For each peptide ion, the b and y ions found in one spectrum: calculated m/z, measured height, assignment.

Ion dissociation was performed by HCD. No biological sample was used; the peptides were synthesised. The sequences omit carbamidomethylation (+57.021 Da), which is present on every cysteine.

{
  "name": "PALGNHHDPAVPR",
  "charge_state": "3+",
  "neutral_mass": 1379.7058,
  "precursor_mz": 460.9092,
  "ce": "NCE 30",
  "peak_mz": [169.097,175.119,270.169,272.172,282.181,396.212,421.699,442.277,453.246,464.741,521.763,539.330,550.273,590.305,606.815,642.334,654.357,791.416,928.475],
  "ab": [0.240,0.070,0.050,0.100,0.030,0.100,0.140,0.030,0.010,0.080,0.010,1.000,0.150,0.080,0.250,0.280,0.140,0.130,0.010],
  "ann": ["b2","y1","y5^2+","y2","b3","y7^2+","b8^2+","y4","b5","y8^2+","y9^2+","y5","y10^2+","b6","y11^2+","y12^2+","y6","y7","y8"]
}

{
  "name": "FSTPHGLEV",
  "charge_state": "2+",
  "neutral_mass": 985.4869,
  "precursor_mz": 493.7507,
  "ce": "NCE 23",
  "peak_mz": [118.086,235.108,247.129,336.155,370.690,376.701,420.217,435.211,554.293,570.267,651.346,740.373,752.394,839.426,869.415],
  "ab": [0.450,0.600,0.120,0.020,0.020,0.090,0.030,0.360,0.270,0.080,0.610,0.220,1.000,0.840,0.720],
  "ann": ["y1","b2","y2","b3","b7^2+","y7^2+","y8^2+","b8^2+","y5","b5","y6","b7","y7","y8","b8"]
}

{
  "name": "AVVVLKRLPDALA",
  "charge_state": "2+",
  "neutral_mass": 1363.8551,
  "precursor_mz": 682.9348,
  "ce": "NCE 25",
  "peak_mz": [171.113,203.139,270.181,274.176,369.250,440.311,442.272,482.334,486.256,498.814,546.350,548.348,581.869,597.882,599.340,610.429,638.411,647.416,755.441,766.530,879.614,883.536,996.620,1091.693,1095.688,1162.731,1194.757],
  "ab": [0.370,0.050,0.720,0.020,0.520,0.020,0.020,0.180,0.310,0.110,0.560,0.410,0.400,0.900,0.140,0.010,1.000,0.280,0.290,0.160,0.290,0.410,0.410,0.030,0.230,0.040,0.100],
  "ann": ["b2","y2","b3","y3","b4","b8^2+","y8^2+","b5","y5","y9^2+","b10^2+","y10^2+","b11^2+","y11^2+","y6","b6","b12^2+","y12^2+","y7","b7","b8","y8","y9","b10","y10","b11","y11"]
}

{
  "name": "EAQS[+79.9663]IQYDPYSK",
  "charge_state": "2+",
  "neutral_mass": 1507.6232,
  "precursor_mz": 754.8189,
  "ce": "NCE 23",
  "peak_mz": [147.113,234.145,329.146,397.208,494.261,609.288,654.779,690.298,772.351,900.410,1013.494,1015.377,1180.492],
  "ab": [0.090,0.130,0.050,0.040,0.890,0.510,0.280,0.040,0.590,1.000,0.120,0.200,0.190],
  "ann": ["y1","y2","b3","y3","y4","y5","y10^2+","y11^2+","y6","y7","y8","b8","y9"]
}

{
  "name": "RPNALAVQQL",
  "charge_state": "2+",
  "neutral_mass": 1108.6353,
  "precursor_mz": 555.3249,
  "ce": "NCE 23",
  "peak_mz": [132.102,254.161,260.160,312.185,361.719,388.219,425.748,439.241,487.287,489.778,552.325,558.325,623.362,722.431,850.489,978.548],
  "ab": [0.060,0.030,0.410,0.090,0.240,0.140,0.350,0.020,0.050,0.440,0.190,0.030,0.550,1.000,0.940,0.100],
  "ann": ["y1","b2","y2","b6^2+","b7^2+","y3","b8^2+","b4","y4","b9^2+","b5","y5","b6","b7","b8","b9"]
}

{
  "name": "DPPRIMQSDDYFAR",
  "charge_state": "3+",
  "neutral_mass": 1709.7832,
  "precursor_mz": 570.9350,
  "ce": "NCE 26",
  "peak_mz": [175.119,213.087,246.156,355.686,393.224,419.716,463.232,466.241,520.745,556.288,578.259,579.325,671.315,701.333,710.365,749.859,786.342,798.385,838.424,873.374,1001.432],
  "ab": [0.030,0.090,0.030,0.020,0.100,0.070,0.040,0.020,0.020,0.130,0.030,0.040,0.150,0.060,0.060,1.000,0.090,0.020,0.040,0.210,0.050],
  "ann": ["y1","b2","y2","b6^2+","y3","b7^2+","b8^2+","b4","b9^2+","y4","b10^2+","b5","y5","y11^2+","b6","y12^2+","y6","y13^2+","b7","y7","y8"]
}

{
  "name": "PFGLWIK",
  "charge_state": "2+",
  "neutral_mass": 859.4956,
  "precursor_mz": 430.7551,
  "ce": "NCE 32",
  "peak_mz": [147.113,245.128,260.197,302.150,415.234,446.276,559.360,601.313,616.382,763.450],
  "ab": [1.000,0.320,0.820,0.470,0.370,0.700,0.080,0.240,0.640,0.790],
  "ann": ["y1","b2","y2","b3","b4","y3","y4","b5","y5","y6"]
}

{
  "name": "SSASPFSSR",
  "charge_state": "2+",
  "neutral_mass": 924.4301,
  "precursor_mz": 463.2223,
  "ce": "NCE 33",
  "peak_mz": [175.071,175.119,246.108,262.151,297.156,333.140,340.672,349.183,496.251,593.304,680.336,751.373,838.405],
  "ab": [0.200,0.060,0.090,0.030,0.280,0.050,0.040,0.120,0.200,1.000,0.410,0.370,0.030],
  "ann": ["b2","y1","b3","y2","y5^2+","b4","y6^2+","y3","y4","y5","y6","y7","y8"]
}

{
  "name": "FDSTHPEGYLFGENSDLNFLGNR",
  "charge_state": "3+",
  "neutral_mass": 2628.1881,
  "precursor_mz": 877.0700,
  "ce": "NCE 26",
  "peak_mz": [175.119,263.103,289.162,346.183,459.267,517.714,574.256,575.286,588.241,606.336,639.807,647.791,668.318,676.301,720.379,740.823,741.852,797.844,814.337,833.463,841.360,898.874,948.490,955.416,1012.437,1021.484,1034.421,1035.522,1085.971,1147.505,1149.565,1278.607,1294.574,1335.629,1351.595,1480.638,1482.697,1594.681,1796.740],
  "ab": [0.090,0.060,0.110,0.910,0.600,0.060,0.100,0.060,0.220,0.580,0.010,0.040,0.040,0.070,0.860,0.110,0.110,0.070,0.080,0.490,0.160,0.170,0.590,0.070,0.100,0.030,0.500,0.550,0.130,1.000,0.510,0.100,0.520,0.330,0.190,0.210,0.090,0.050,0.010],
  "ann": ["y1","b2","y2","y3","y4","b9^2+","b10^2+","y10^2+","b5","y5","y11^2+","b11^2+","y12^2+","b12^2+","y6","b13^2+","y13^2+","b14^2+","b7","y7","b15^2+","b16^2+","y8","b17^2+","b18^2+","y18^2+","b9","y9","b19^2+","b10","y10","y11","b11","y12","b12","b13","y13","b14","b16"]
}